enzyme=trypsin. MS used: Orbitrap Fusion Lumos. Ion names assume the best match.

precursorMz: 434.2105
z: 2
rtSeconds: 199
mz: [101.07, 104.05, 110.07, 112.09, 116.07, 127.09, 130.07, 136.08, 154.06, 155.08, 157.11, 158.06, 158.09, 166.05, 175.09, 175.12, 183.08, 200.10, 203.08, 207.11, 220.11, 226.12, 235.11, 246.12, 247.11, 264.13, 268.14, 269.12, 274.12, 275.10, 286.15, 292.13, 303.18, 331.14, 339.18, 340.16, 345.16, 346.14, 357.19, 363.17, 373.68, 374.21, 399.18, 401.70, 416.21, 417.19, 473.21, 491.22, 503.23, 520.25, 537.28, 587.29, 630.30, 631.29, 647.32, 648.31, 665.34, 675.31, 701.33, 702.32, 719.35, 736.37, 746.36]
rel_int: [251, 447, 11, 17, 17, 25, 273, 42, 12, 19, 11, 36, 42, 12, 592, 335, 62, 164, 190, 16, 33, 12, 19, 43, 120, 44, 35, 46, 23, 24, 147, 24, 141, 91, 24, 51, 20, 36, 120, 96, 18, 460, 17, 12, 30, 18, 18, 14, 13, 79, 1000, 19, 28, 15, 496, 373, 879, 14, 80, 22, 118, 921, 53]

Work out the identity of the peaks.
y1 175.12, y2 303.18, y3 374.21, y4 537.28, y5 665.34, y6 736.37, b2 203.08, b3 331.14, y1-H2O 157.11, y1-NH3 158.09, y2-NH3 286.15, y3-NH3 357.19, y4-NH3 520.25, y5-NH3 648.31, y6-NH3 719.35, a2 175.09, internal AQ 200.10, internal YA-CO 207.11, internal YA 235.11, internal QY-CO 264.13, internal QY 292.13, internal AQY 363.17, internal QYAQ 491.22, imm Q 101.07, imm M 104.05, imm R-NH3 112.09, imm Y 136.08

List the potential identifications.
MAQYAQR, 0.99